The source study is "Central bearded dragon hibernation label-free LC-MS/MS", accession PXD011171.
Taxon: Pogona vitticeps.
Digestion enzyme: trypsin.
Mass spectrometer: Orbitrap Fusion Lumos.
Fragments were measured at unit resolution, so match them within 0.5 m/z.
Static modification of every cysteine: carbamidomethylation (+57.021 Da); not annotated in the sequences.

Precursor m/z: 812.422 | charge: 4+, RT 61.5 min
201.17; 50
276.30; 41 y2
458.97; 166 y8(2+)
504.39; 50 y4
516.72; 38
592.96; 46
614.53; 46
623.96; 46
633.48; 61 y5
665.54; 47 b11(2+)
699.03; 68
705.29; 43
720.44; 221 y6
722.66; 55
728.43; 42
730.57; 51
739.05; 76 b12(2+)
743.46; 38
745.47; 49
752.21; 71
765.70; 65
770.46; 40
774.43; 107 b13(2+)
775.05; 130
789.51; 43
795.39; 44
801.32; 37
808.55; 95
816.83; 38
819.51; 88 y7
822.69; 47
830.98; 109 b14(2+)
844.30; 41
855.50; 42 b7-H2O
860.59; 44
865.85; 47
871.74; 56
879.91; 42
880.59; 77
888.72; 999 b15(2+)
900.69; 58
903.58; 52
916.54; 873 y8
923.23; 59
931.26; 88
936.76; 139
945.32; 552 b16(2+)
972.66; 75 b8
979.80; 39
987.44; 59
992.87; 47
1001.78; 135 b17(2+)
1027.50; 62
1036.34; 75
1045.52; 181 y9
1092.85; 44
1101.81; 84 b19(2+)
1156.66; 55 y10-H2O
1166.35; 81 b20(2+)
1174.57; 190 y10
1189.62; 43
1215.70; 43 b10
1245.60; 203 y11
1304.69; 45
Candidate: FIARQKEVNENFAIDLIAEEPVSEVETR [99%]
Modifications: none
Chemical formula: C143H228N38O48
Monoisotopic mass: 3245.6568 Da
Share of listed intensity explained: 66%
Cleavages seen: 17 of 27
From protein: NADH dehydrogenase [ubiquinone] iron-sulfur protein 6, mitochondrial (NDUFS6, A0A6J0TWA4)
Neutral mass: 3245.659 Da
Order not shown by the fragments: F1-V8, N9-E10, V25-E26, T27-R28